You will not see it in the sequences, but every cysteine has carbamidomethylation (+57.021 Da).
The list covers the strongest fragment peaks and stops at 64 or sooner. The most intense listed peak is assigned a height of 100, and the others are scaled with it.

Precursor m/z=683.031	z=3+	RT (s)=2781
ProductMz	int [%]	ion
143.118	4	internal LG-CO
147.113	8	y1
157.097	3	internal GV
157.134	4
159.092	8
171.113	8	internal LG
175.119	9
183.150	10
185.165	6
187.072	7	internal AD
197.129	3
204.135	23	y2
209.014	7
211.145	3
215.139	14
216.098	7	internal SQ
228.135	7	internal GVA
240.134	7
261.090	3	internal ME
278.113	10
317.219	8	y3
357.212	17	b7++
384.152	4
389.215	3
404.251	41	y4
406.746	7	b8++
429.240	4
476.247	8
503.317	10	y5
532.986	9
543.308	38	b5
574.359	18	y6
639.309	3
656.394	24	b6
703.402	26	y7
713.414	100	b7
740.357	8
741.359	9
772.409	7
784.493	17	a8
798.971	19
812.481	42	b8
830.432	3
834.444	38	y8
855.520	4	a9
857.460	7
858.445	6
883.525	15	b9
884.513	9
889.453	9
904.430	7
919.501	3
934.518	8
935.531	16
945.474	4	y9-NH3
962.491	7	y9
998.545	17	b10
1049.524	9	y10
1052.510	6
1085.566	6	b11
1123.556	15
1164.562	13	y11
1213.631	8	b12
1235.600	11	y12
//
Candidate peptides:
  RAMALLGVADSQMEAVSLGK (99%)
Matched intensity: 69%
Backbone bonds with an ion: 15 of 19
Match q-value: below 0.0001
Protein: Peptidoglycan-associated lipoprotein (pal, A0A117X2F5)
Residues: 125-144
Precursor neutral mass: 2046.071 Da
Order taken from the database: R1-L5

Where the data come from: Sample species: Burkholderia sp. H5.7(2011). The proteins had been digested by trypsin. Instrument for these spectra: Q Exactive.